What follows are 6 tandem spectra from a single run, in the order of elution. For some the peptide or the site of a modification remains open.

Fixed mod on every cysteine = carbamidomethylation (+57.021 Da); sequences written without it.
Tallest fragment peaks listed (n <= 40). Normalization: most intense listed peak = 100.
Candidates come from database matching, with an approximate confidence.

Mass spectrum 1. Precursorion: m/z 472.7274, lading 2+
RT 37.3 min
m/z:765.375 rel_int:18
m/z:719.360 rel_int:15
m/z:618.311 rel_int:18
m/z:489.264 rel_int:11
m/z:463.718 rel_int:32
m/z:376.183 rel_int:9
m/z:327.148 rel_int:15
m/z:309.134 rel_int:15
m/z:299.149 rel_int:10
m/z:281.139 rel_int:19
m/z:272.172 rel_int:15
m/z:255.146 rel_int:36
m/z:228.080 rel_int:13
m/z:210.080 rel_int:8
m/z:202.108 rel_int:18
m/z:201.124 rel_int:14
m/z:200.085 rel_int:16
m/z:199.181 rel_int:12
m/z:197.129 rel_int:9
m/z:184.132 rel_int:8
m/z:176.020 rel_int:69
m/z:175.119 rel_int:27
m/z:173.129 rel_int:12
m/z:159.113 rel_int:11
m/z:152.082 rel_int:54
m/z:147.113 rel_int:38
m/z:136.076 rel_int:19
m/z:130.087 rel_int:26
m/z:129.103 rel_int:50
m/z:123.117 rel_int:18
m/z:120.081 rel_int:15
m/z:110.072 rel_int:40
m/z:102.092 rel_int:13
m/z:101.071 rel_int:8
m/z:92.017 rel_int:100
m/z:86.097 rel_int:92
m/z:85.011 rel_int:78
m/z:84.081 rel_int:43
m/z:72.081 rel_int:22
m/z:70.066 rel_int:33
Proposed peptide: (+42.01)-HFELGGDK (prob. 0.85) / none of these (prob. 0.15)
Peaks accounted for:
ion	m/z
y(1) +K	147.113
y(4) +GGD	376.183
y(5) +L	489.264
y(6) +E	618.311
y(7) +F	765.375
b(2) +(+42.01)-HF	327.148
y(1)-H2O	129.103
y(1)-NH3	130.087
b(2)-H2O	309.134
a(1)	152.082
a(2)	299.149
p-H2O++	463.718
immonium K-NH3	84.081
immonium L/I	86.097
immonium H	110.072
immonium F	120.081

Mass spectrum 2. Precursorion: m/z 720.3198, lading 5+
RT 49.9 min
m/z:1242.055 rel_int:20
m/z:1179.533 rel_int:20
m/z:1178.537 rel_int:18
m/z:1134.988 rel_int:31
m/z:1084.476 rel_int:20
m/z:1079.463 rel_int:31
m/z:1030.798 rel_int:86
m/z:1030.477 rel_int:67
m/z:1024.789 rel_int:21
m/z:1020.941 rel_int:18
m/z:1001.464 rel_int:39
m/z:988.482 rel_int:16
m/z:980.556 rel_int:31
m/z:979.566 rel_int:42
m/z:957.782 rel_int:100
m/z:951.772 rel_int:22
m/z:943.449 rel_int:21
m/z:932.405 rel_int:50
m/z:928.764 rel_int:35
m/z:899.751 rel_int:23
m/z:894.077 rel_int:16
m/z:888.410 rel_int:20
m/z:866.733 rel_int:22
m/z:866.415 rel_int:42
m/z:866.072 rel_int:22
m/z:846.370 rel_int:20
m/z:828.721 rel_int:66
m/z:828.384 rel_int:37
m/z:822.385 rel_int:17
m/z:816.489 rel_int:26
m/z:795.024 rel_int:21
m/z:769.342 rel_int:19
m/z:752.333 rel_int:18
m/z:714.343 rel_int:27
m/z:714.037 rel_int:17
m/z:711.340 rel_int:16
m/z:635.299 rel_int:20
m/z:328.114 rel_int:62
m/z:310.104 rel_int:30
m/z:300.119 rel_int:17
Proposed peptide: unknown

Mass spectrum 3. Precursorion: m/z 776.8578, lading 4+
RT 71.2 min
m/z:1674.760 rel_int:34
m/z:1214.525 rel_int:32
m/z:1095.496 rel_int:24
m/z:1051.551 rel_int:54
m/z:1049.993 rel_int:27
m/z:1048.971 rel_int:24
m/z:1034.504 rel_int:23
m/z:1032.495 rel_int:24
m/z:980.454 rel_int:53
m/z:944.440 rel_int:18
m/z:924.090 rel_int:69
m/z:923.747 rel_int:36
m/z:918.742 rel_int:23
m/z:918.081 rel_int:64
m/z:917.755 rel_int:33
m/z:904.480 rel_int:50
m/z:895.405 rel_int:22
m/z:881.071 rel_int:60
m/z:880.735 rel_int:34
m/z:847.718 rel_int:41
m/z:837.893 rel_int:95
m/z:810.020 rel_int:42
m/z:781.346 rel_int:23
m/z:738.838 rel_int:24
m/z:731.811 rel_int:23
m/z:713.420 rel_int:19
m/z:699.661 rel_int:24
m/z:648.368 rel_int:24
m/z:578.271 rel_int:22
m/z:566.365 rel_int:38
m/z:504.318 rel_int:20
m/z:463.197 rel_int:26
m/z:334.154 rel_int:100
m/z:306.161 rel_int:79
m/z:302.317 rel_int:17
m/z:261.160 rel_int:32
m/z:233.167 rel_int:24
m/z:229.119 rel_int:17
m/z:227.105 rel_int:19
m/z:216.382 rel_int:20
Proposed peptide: unidentified

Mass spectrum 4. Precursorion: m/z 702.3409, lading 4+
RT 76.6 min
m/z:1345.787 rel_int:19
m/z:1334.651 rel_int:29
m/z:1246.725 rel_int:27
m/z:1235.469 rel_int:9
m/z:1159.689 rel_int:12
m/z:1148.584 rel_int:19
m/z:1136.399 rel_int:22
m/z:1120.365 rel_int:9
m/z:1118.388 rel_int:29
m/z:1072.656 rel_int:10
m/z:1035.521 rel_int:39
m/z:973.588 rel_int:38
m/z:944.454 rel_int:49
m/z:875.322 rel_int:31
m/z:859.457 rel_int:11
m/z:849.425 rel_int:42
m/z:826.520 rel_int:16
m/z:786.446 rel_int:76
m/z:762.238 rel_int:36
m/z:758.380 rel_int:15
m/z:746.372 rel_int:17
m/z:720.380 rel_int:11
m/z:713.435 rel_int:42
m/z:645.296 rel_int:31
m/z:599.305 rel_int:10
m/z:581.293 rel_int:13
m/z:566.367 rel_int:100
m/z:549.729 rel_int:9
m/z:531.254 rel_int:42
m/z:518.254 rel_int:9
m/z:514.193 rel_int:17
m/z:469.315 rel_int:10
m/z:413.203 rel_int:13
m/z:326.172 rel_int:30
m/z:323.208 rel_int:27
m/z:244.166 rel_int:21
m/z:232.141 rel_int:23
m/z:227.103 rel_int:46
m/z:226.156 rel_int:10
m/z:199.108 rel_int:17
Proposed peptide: no peptide assigned

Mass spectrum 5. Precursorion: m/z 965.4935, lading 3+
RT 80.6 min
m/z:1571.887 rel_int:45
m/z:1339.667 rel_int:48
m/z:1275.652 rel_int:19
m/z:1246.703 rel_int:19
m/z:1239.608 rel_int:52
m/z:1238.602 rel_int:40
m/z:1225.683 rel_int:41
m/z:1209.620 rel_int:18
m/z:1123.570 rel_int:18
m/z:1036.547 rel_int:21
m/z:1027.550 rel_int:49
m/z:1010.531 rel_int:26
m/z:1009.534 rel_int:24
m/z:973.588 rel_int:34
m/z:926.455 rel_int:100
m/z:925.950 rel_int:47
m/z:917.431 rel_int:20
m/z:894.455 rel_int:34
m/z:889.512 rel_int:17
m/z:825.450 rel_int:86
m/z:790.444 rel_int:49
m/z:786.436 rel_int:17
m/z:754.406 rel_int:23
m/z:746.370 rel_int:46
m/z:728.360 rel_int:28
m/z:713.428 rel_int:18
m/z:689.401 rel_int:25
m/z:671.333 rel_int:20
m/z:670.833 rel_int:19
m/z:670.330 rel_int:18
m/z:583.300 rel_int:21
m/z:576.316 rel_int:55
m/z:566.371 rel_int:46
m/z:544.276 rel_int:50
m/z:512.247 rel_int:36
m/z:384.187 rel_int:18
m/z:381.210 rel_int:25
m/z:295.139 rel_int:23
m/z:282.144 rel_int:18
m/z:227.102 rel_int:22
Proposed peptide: EKSNFSLAILNVGAPAAGMNAAVRS(+79.97)AVR (prob. 0.25) / EKSNFS(+79.97)LAILNVGAPAAGMNAAVRSAVR (prob. 0.05) / none of these (prob. 0.70)
Localization is not certain.
Peaks accounted for (first sequence):
ion	m/z
y(20)++	1009.534
b(25)++	1275.652
y(21)-NH3++	1036.547
y(24)-H2O++	1209.620
b(5)-NH3++	295.139

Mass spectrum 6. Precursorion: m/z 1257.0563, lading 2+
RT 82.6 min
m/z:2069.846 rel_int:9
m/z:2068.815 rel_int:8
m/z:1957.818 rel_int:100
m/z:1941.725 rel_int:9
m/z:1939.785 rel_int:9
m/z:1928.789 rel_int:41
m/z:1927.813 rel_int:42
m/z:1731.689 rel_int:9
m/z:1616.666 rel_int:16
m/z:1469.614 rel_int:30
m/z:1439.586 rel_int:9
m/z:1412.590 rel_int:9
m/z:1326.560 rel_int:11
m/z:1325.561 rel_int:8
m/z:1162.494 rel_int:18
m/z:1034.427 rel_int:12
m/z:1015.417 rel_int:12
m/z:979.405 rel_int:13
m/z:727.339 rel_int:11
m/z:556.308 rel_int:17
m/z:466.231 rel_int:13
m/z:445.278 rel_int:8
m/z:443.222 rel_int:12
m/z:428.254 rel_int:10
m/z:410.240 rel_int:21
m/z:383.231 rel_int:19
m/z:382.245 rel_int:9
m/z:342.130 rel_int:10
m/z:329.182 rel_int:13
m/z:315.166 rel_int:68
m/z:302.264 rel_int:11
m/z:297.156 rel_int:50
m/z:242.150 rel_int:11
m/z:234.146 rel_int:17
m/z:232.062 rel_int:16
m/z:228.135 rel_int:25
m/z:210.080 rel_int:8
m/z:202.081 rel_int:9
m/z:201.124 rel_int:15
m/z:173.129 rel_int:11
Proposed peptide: INSLQPEDFGSYYCQHHYGTP (prob. 0.90)
Peaks accounted for:
ion	m/z
y(9)	1162.494
y(10) +Y	1325.561
y(11) +S	1412.590
y(12) +G	1469.614
y(13) +F	1616.666
y(14) +D	1731.689
y(16) +PE	1957.818
y(16)++	979.405
b(2) +IN	228.135
b(3) +S	315.166
b(4) +L	428.254
b(5) +Q	556.308
y(16)-H2O	1939.785
y(17)-NH3	2068.815
y(17)-H2O++	1034.427
b(3)-H2O	297.156
b(4)-H2O	410.240
internal-SL-CO	173.129
internal-SL	201.124
y(10) isotope	1326.560

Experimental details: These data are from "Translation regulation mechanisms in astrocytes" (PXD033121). Biological source: Mus musculus. The proteins had been digested by trypsin. Mass spectrometer: Q Exactive HF. Fragmentation method: HCD.